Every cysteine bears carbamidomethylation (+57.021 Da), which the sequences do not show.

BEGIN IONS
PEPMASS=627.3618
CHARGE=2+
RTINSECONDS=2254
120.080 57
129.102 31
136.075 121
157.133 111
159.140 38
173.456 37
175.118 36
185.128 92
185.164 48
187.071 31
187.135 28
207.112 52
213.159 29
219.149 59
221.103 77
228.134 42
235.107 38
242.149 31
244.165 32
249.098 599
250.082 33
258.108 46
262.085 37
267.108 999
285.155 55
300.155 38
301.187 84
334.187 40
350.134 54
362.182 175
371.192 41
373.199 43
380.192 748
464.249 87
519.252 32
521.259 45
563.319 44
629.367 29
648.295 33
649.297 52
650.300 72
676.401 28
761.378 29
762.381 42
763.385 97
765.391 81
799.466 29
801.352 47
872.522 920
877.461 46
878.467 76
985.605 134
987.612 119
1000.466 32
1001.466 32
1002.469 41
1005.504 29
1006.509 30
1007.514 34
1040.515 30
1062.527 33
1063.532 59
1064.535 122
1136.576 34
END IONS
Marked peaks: 285.16 is b3; 129.10 is y1-H2O; 799.47 is y8; 629.37 is y6
ID: NGLAVIGVSAPQK
Confidence: fairly high
Theoretical neutral mass: 1252.7139 Da
Error: -3.9 ppm
Cleavages seen: 3 of 12
Order not shown by the fragments: N1-L3, A4-V5, I6-G7, V8-K13
Probable second peptide in the scan: EHIPVLVYGPK (2+, m/z 626.36): 244.17 is y2; 267.11 is b2; 301.19 is y3; 380.19 is b3; 464.25 is y4; 563.32 is y5; 676.40 is y6; 872.52 is y8; 985.61 is y9

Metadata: Proteolysis was carried out with trypsin. Recorded with HCD fragmentation (instrument: Orbitrap Fusion).